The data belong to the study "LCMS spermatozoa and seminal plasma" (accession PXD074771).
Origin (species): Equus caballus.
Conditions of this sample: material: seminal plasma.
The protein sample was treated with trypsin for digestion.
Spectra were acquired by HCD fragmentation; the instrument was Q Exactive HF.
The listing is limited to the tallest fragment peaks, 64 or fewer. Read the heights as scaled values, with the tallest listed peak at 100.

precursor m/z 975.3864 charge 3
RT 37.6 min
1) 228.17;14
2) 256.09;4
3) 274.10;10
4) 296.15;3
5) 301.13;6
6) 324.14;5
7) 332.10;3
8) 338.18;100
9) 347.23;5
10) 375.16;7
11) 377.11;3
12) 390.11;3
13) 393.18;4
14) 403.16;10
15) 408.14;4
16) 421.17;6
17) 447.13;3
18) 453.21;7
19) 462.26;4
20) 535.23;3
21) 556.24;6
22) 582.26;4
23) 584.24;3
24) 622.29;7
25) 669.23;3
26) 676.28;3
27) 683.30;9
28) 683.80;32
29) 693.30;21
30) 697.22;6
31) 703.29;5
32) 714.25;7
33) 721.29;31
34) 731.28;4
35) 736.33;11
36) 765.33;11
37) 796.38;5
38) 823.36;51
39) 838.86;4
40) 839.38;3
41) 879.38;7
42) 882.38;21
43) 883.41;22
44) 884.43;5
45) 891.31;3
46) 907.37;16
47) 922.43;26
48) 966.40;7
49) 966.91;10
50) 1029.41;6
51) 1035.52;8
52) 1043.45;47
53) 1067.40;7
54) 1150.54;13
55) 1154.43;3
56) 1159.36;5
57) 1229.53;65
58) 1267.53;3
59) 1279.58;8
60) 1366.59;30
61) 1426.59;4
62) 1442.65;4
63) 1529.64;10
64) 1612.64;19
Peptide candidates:
- GNC[+57.0215]DNGLC[+57.0215]TNSC[+57.0215]EYEDLVSNC[+57.0215]DSLK (confidence 0.99)
Monoisotopic mass: 2923.1365 Da | Cleavages seen: 15 of 24 | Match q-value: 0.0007 | Source protein: Cysteine-rich secretory protein 3 (CRISP3, O19010) | Location: 196-220 | Protein's organism: Equus caballus | Peptide ends: one end was not made by the enzyme
Fragment matches: 347.23 = y3, 462.26 = y4, 622.29 = y5, 736.33 = y6, 823.36 = y7, 922.43 = y8, 1035.52 = y9, 1150.54 = y10, 1279.58 = y11, 1442.65 = y12, 966.91 = y16++, 332.10 = b3, 447.13 = b4, 731.28 = b7, 891.31 = b8, 453.21 = y8-NH3++, 714.25 = b7-NH3, 703.29 = a7, 377.11 = int. SC[+57.0215]E, 390.11 = int. NC[+57.0215]D, 408.14 = int. YED